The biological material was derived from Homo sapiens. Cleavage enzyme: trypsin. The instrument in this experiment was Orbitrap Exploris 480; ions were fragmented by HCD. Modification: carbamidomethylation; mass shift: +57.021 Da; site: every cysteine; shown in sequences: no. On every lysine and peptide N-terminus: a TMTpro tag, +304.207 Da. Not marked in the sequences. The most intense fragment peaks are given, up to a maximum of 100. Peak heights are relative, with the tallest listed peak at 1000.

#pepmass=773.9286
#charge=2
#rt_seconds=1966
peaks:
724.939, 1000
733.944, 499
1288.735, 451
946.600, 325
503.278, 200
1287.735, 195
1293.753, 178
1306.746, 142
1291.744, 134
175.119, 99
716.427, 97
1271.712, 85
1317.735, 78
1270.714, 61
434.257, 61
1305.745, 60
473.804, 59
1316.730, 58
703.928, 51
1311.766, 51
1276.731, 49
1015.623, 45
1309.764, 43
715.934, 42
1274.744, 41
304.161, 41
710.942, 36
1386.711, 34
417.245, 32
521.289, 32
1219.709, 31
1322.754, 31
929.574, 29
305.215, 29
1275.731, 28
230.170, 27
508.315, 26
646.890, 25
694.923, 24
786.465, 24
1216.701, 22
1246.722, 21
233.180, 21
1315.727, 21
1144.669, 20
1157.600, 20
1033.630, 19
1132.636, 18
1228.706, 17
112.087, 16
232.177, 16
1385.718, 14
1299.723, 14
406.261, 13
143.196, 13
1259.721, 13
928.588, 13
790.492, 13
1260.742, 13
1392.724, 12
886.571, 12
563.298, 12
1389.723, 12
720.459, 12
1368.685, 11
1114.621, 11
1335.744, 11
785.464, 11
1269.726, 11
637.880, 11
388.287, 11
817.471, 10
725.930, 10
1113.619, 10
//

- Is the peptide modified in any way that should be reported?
  Yes. On the peptide: phosphorylation on S2.

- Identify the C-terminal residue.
  Arginine (R).

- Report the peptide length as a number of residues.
  7 amino acid residues.

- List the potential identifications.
  * ES(+79.97)PKLER, 99%

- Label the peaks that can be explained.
  y1	175.119
y2	304.161
y3	417.245
y5	946.600
y5(2+)	473.804
b1	434.257
y5-H2O	928.588
y5-NH3	929.574
y6-H3PO4	1015.623
y6-H3PO4(2+)	508.315
b2-H3PO4	503.278
b6-H3PO4(2+)	637.880
a1	406.261
prec-H3PO4(2+)	724.939
Imm-R-NH3	112.087
tag ion	305.215

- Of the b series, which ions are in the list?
  b1.

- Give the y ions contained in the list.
  y1, y2, y3 and y5.

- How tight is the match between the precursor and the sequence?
  The m/z should be 773.9279 in theory, so the error is +0.9 ppm.

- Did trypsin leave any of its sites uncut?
  1, C-terminal to K4.